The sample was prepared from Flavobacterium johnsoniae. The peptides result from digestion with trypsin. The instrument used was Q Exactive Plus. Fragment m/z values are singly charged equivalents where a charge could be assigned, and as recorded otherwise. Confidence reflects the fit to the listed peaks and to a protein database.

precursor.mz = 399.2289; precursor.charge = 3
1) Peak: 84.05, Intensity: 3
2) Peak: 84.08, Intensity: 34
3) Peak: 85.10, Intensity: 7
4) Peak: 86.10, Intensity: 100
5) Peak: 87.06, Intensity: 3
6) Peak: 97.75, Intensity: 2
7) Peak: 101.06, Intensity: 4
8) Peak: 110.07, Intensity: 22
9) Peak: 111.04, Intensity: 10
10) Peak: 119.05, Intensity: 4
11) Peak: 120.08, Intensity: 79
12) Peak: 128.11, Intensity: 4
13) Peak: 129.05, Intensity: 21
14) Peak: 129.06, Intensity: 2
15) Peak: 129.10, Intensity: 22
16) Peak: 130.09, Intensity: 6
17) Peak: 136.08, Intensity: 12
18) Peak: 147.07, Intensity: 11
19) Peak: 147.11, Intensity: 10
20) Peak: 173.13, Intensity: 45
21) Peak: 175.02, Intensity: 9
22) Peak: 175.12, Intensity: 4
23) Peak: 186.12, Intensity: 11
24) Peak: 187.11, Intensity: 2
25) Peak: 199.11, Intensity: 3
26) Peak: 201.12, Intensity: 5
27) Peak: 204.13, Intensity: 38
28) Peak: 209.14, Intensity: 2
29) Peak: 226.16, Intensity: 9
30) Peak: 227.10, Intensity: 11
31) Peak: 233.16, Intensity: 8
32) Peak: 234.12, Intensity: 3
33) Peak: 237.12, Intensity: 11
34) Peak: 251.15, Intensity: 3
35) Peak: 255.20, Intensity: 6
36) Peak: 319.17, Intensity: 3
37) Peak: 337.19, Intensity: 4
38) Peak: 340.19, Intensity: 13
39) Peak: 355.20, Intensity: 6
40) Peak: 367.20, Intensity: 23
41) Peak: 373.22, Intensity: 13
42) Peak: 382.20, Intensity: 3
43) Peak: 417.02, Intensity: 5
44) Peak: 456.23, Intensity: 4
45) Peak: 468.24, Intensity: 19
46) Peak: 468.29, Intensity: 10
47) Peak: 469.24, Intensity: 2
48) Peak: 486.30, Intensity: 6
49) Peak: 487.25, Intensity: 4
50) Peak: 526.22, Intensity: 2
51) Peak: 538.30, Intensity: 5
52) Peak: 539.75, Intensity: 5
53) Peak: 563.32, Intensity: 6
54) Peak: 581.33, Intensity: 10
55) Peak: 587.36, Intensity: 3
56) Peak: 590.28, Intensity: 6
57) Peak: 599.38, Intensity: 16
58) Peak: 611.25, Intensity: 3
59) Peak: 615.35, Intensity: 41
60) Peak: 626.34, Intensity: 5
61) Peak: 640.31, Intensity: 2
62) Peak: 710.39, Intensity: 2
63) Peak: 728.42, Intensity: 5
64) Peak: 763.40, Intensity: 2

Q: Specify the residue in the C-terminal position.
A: Lysine, K.

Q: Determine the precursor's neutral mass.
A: 1194.665 Da, the result of (m/z minus 1.00728) times 3.

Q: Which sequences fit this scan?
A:
1. KPELFLTYGK (prob. 99%)

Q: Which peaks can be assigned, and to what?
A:
147.11: y1+
204.13: y2+
367.20: y3+
468.24: y4+
581.33: y5+
226.16: b2+
355.20: b3+
468.29: b4+
615.35: b5+
129.10: y1-H2O+
130.09: y1-NH3+
186.12: y2-H2O+
187.11: y2-NH3+
563.32: y5-H2O+
710.39: y6-H2O+
337.19: b3-H2O+
587.36: a5+
199.11: int PE-CO
227.10: int PE
340.19: int PEL
487.25: int PELF
84.05: immonium E-H2O
84.08: immonium K-NH3
86.10: immonium L/I
120.08: immonium F
136.08: immonium Y

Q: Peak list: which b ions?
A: b2, b3, b4 and b5.

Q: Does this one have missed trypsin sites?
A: Count: 0.

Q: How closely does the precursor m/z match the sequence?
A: By calculation the m/z is 399.2289, which means an error of 0.0 ppm.

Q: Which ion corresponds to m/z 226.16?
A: The m/z 226.16 peak is b2+, meaning the first 2 residues (KP), charge 1+.